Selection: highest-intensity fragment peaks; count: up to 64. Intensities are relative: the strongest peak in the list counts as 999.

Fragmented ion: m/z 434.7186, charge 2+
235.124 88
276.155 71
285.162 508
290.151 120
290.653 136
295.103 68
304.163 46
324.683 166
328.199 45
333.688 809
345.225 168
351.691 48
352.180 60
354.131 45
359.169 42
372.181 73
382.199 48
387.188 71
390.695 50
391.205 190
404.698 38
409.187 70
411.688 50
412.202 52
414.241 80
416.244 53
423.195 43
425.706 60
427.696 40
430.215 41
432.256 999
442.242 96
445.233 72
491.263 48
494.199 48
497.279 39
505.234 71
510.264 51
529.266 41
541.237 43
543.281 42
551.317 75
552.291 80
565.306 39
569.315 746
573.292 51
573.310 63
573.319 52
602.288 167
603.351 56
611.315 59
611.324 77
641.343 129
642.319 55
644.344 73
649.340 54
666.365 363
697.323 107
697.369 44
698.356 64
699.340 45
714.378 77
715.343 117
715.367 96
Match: SDPHSLGR
Confidence in the match: 99%
PTMs: none; Theoretical neutral mass: 867.4199 Da; Error: +3.2 ppm; Intensity explained: 57%; Bond coverage: 5 of 7
Peak identities: 432.256 y4 | 333.688 y6++ | 569.315 y5 | 285.162 y5++ | 666.365 y6 | 391.205 y7++ | 345.225 y3 | 324.683 y6-H2O++ | 552.291 y5-NH3 | 414.241 y4-H2O | 276.155 y5-H2O++ | 649.340 y6-NH3 | 382.199 y7-H2O++ | 328.199 y3-NH3

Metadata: The sample material stems from Phocaeicola dorei CL02T00C15. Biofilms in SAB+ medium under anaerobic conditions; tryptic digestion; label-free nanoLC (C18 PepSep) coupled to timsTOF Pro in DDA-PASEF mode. Experimental condition: strain: CL02T00C15; medium: SAB+ broth. The proteins underwent trypsin digestion. Instrument for these spectra: timsTOF Pro.